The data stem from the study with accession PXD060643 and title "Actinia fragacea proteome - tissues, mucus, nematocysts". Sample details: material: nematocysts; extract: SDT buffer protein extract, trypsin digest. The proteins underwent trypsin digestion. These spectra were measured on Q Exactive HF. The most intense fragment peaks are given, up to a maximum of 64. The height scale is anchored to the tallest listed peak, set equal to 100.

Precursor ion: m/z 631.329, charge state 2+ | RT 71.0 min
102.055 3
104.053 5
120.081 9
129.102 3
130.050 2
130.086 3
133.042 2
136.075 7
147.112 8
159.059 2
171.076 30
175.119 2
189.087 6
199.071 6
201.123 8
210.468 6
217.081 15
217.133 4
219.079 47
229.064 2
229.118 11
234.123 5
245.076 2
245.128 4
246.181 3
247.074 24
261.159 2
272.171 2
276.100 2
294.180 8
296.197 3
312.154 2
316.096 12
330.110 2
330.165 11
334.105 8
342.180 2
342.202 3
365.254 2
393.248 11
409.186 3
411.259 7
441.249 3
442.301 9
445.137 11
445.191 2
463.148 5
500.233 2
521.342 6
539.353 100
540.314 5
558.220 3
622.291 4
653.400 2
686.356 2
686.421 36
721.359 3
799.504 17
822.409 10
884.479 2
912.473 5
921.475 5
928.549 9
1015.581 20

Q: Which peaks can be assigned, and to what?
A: 147.112 = y1 | 246.181 = y2 | 442.301 = y4 | 539.353 = y5 | 686.421 = y6 | 799.504 = y7 | 928.549 = y8 | 1015.581 = y9 | 247.074 = b2 | 334.105 = b3 | 463.148 = b4 | 129.102 = y1-H2O | 130.086 = y1-NH3 | 229.064 = b2-H2O | 316.096 = b3-H2O | 445.137 = b4-H2O | 558.220 = b5-H2O | 219.079 = a2 | 189.087 = internal SE-CO | 199.071 = internal SE-H2O | 217.081 = internal SE | 217.133 = internal FP-CO | 245.128 = internal FP | 261.159 = internal LF | 294.180 = internal PPV | 296.197 = internal PVV | 312.154 = internal SEL-H2O | 330.165 = internal SEL | 342.180 = internal FPP | 393.248 = internal PPVV | 441.249 = internal FPPV | 102.055 = imm. E | 104.053 = imm. M | 120.081 = imm. F

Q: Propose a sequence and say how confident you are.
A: DMSELFPPVVK [0.99]

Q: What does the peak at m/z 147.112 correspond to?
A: m/z 147.112 represents y1, namely the last residue (K), charge 1+.

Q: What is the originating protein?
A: AP-3 complex subunit beta (LOC116301072, A0A6P8IGS1, Actinia tenebrosa), residues 61 to 71.

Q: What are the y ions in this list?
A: y1, y2, y4, y5, y6, y7, y8 and y9.